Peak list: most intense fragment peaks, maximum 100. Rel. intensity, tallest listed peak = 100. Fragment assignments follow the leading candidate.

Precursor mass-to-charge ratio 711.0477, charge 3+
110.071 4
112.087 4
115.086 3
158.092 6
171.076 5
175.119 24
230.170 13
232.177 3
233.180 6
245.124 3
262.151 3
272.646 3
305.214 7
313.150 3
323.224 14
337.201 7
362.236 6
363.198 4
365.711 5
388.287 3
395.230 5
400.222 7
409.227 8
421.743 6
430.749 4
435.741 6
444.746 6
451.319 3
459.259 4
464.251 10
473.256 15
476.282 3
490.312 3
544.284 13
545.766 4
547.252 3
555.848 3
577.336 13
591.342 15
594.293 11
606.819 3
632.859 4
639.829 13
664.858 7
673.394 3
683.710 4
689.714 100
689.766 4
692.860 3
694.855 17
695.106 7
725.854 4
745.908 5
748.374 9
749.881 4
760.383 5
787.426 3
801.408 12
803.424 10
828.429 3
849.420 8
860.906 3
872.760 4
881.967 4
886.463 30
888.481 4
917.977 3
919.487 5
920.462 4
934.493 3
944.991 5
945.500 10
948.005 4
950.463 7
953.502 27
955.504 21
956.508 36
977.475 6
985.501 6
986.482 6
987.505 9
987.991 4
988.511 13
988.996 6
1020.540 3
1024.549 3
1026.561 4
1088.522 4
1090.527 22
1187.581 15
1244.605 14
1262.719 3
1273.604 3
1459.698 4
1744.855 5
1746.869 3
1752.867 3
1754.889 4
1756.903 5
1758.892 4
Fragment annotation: 112.087 imm(R-NH3) | 158.092 y(1)-NH3+ | 175.119 y(1)+ | 245.124 y(2)-NH3+ | 262.151 y(2)+ | 305.214 intact tag | 362.236 b(1)+ | 363.198 y(3)+ | 459.259 y(4)-NH3+ | 476.282 y(4)+ | 490.312 b(4)++ | 577.336 y(5)+ | 591.342 b(6)++ | 664.858 b(7)++ | 689.714 prec-CH4SO+++ | 803.424 y(7)+ | 828.429 b(10)++ | 886.463 y(8)-CH4SO+ | 950.463 y(8)+ | 1088.522 y(10)-CH4SO+ | 1273.604 y(12)-CH4SO+ | 1752.867 y(13)-NH3+
Call: (tmtpro)-GK(tmtpro)NASDM(ox)PETITSR
Confidence in the match: 90%
Could also be: none
Modified residues: a TMTpro tag on the N-terminus, a TMTpro tag on K2 and oxidation on M7 | Calculated monoisotopic mass: 2130.1236 Da | Explained intensity: 32% | Cleavages seen: 9 of 13 | Protein match: Signal peptide peptidase (HM13, Q8TCT9) | Measured neutral mass: 2130.121 Da

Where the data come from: In terms of species, the sample is from Homo sapiens. Cleavage enzyme: trypsin. Recorded with HCD fragmentation (instrument: Orbitrap Exploris 480).